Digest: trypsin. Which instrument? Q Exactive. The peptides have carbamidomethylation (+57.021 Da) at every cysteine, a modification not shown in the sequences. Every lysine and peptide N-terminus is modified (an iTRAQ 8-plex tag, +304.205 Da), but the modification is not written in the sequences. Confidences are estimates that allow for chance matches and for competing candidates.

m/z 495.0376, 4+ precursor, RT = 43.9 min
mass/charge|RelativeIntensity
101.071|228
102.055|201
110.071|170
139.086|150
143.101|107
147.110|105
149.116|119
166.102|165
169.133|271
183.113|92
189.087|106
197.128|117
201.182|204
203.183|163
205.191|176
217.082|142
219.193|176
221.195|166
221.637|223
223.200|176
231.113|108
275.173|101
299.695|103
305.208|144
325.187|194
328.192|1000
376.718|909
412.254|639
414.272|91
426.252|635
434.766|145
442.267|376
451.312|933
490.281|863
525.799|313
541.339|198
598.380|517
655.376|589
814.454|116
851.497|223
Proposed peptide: HVNPVQALSEFK - firm, 99%
Modified residues: only the fixed ones
Error: -4.6 ppm
Backbone bonds with an ion: 10 of 11
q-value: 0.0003
Observed mass: 1976.121 Da
What each peak is: 101.071 (Q immonium), 102.055 (E immonium), 110.071 (H immonium), 169.133 (internal-PV-28), 189.087 (internal-SE-28), 197.128 (internal-PV), 217.082 (internal-SE), 221.637 (b1^2), 299.695 (y2^2), 305.208 (tag ion), 325.187 (internal-PVQ), 328.192 (b3^2), 376.718 (b4^2), 412.254 (internal-VQAL), 414.272 (a1), 426.252 (b5^2), 442.267 (b1), 451.312 (y1), 490.281 (b6^2), 525.799 (b7^2), 541.339 (b2), 598.380 (y2), 655.376 (b3), 814.454 (y4), 851.497 (b5)